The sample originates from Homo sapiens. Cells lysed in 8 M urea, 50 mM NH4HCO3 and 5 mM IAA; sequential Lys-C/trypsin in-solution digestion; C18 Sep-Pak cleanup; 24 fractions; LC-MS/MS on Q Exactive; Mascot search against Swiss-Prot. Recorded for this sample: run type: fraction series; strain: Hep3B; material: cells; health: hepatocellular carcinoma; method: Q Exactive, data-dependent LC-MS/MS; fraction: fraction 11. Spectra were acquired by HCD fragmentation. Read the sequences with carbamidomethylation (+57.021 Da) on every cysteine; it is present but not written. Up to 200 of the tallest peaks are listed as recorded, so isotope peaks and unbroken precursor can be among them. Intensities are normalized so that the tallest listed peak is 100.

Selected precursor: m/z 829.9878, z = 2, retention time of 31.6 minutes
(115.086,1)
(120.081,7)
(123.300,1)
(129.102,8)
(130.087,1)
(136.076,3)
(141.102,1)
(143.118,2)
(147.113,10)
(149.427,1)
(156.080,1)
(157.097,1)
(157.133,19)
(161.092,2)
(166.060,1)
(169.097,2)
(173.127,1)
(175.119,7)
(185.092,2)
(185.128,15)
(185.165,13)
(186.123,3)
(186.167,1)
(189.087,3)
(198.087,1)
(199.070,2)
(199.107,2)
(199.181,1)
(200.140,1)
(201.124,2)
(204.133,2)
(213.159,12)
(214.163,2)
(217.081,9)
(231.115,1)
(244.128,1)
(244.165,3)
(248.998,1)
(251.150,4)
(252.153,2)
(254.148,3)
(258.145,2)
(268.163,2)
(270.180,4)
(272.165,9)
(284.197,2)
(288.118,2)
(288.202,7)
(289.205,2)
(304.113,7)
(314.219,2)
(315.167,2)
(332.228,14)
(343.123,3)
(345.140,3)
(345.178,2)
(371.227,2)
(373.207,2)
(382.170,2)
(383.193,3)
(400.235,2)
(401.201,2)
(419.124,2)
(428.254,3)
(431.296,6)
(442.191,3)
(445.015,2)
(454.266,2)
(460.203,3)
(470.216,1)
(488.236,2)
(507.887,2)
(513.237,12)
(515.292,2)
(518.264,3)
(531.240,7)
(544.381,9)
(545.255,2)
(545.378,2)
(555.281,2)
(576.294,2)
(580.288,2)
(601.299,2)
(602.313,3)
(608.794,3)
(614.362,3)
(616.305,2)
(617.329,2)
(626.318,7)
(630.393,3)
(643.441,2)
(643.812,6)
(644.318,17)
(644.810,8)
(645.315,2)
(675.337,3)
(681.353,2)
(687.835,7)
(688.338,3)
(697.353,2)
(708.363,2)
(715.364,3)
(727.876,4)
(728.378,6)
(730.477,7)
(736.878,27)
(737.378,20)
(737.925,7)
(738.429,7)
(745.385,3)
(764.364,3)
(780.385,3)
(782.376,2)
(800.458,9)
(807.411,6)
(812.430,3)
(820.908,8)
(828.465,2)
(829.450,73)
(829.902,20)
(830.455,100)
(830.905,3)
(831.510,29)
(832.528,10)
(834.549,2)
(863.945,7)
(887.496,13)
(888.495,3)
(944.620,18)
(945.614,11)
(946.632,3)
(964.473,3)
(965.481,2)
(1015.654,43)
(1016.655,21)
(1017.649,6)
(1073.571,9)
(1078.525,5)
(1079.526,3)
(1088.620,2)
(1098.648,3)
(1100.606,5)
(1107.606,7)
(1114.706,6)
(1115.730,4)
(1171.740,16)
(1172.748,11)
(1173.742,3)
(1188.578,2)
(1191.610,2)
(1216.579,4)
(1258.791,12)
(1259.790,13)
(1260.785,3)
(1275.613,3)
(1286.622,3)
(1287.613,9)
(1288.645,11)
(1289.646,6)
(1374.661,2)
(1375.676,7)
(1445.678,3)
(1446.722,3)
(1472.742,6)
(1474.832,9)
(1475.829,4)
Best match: AISESGVALTSVLVKKG (0.99)
Formula: C73H131N19O24; Monoisotopic mass: 1657.9614 Da; Error: -0.2 ppm; Measured neutral mass: 1657.961 Da; Order not shown by the fragments: A1-I2, L9-T10, K16-G17
Peak assignments:
m/z 157.133: a2
m/z 185.128: b2
m/z 186.123: y2-H2O
m/z 204.133: y2
m/z 244.128: int. SGV
m/z 244.165: a3
m/z 254.148: b3-H2O
m/z 272.165: b3
m/z 284.197: int. VAL
m/z 304.113: int. SES
m/z 314.219: y3-H2O
m/z 315.167: int. SGVA
m/z 332.228: y3
m/z 373.207: a4
m/z 383.193: b4-H2O
m/z 401.201: b4
m/z 431.296: y4
m/z 470.216: b5-H2O
m/z 488.236: b5
m/z 544.381: y5
m/z 545.255: b6
m/z 626.318: b7-H2O
m/z 643.441: y6
m/z 644.318: b7
m/z 697.353: b8-H2O
m/z 715.364: b8
m/z 730.477: y7
m/z 737.925: y15^2+
m/z 738.429: y15^2+ iso1
m/z 944.620: y9
m/z 1015.654: y10
m/z 1016.655: y10 iso1
m/z 1017.649: y10 iso2
m/z 1114.706: y11
m/z 1171.740: y12
m/z 1172.748: y12 iso1
m/z 1173.742: y12 iso2
m/z 1258.791: y13
m/z 1259.790: y13 iso1
m/z 1260.785: y13 iso2
m/z 1474.832: y15
m/z 1475.829: y15 iso1